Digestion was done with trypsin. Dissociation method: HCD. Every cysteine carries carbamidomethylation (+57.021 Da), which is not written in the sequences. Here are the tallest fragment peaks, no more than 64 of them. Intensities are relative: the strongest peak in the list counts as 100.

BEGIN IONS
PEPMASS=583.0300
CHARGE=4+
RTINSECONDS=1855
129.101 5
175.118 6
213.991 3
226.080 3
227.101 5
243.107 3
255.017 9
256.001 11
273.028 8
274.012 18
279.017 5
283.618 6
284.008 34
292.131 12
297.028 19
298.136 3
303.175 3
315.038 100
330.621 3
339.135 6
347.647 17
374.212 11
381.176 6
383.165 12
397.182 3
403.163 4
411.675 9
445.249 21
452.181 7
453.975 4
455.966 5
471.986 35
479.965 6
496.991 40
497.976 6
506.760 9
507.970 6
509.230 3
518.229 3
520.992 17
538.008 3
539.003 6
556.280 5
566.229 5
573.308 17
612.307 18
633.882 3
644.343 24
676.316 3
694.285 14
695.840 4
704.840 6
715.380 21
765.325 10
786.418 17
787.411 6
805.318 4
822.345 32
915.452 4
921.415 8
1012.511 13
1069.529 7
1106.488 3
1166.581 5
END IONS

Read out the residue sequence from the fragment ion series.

The precursor ion at m/z 583.0300 carries charge 4+, so its neutral mass is 2328.091 Da.

Take water plus a proton (19.018) as the start and read the y series from the C-terminus:
y1 175.118: +156.100 = R
y2 303.175: +128.057 = Q
y3 374.212: +71.037 = A
y4 445.249: +71.037 = A
y5 573.308: +128.059 = Q
y6 644.343: +71.035 = A
y7 715.380: +71.037 = A
y8 786.418: +71.038 = A
y9 915.452: +129.034 = E
y10 1012.511: +97.059 = P
y11 1069.529: +57.018 = G
y12 1166.581: +97.052 = P
From the final y ion to the whole peptide (MH+): 1162.52 = residues not identified by this step

b series, N-terminal end first, starting from the mass of a proton (1.007):
b ion 452.181: +451.174 = residues not identified by this step
b ion 566.229: +114.048 = N
b ion 694.285: +128.056 = Q
b ion 765.325: +71.040 = A
b ion 822.345: +57.020 = G
b ion 921.415: +99.070 = V
b ion 1106.488: +185.073 = tentatively A + N, or G + Q, order unknown

Between the cleavages of b 1106.488 and y 1166.581, by the precursor mass: 57.04 = G

Putting the steps together: <451.174>NQAGV<185.073>GPGPEAAAQAAQR. This is not a full sequence.

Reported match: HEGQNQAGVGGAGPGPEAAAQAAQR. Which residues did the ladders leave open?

HEGQ accounts for the 451.174 gap (calc. 451.182).
GGA accounts for the 185.073 gap (calc. 185.080).
Peptide mass: 2328.096 Da (calculated).

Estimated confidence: very high, 99%
Assigned peaks: y1 (175.118), internal PE (227.101), internal QN (243.107), b5²⁺ (283.618), internal PEA (298.136), y2 (303.175), b6-NH3²⁺ (339.135), b6²⁺ (347.647), y3 (374.212), internal PGPE (381.176), b7²⁺ (383.165), b8-NH3²⁺ (403.163), b8²⁺ (411.675), y4 (445.249), b4 (452.181), y10²⁺ (506.760), b11-H2O²⁺ (509.230), b11²⁺ (518.229), y5-NH3 (556.280), b5 (566.229), y5 (573.308), y13²⁺ (612.307), y6 (644.343), b6 (694.285), y16-H2O²⁺ (695.840), y16²⁺ (704.840), y7 (715.380), b7 (765.325), y8 (786.418), b8-NH3 (805.318), b8 (822.345), y9 (915.452), b9 (921.415), y10 (1012.511), y11 (1069.529), b12 (1106.488), y12 (1166.581)